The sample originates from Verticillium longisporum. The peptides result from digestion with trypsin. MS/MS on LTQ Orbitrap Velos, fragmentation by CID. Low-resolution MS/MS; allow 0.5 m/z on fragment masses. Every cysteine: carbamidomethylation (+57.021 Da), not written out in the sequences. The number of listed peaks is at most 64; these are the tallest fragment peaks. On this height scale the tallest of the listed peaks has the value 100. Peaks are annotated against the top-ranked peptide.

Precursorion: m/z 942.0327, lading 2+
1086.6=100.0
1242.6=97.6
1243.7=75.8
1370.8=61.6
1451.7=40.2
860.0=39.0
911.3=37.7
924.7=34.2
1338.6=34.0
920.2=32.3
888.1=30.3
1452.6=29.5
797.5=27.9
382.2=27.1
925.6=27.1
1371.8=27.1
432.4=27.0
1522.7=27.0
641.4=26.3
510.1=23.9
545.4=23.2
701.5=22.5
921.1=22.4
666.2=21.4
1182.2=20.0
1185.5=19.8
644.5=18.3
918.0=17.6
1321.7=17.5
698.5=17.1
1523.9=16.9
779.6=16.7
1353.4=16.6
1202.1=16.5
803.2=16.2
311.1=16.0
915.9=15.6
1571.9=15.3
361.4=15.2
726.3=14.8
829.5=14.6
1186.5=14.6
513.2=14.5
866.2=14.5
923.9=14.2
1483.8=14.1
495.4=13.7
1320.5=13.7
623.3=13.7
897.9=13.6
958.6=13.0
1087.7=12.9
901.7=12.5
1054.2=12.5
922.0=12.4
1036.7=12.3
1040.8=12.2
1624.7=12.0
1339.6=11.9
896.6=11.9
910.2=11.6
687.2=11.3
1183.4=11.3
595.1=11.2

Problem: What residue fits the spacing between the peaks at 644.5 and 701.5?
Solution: Measured gap 57.0 versus residue mass 57.0: a match to glycine (G).

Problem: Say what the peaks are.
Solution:
361.4: y3
432.4: y4
545.4: y5
644.5: y6
701.5: y7
829.5: y8
958.6: y9
1086.6: y10
1185.5: y11
1242.6: y12
1370.8: y13
1483.8: y14
513.2: b6
641.4: b7
698.5: b8
797.5: b9
1338.6: b14
1451.7: b15
1522.7: b16
382.2: b5-H2O
495.4: b6-H2O
623.3: b7-H2O
779.6: b9-H2O
1321.7: b14-NH3
1087.7: y10 isotope
1186.5: y11 isotope
1243.7: y12 isotope
1339.6: b14 isotope
1371.8: y13 isotope
1452.6: b15 isotope
1523.9: b16 isotope

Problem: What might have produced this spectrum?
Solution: AGALSIQGVQEQGVIATIK
Chance of being right: 0.99

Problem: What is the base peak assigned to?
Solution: The m/z 1086.6 peak is y10, meaning the last 10 residues (QEQGVIATIK), charge 1+.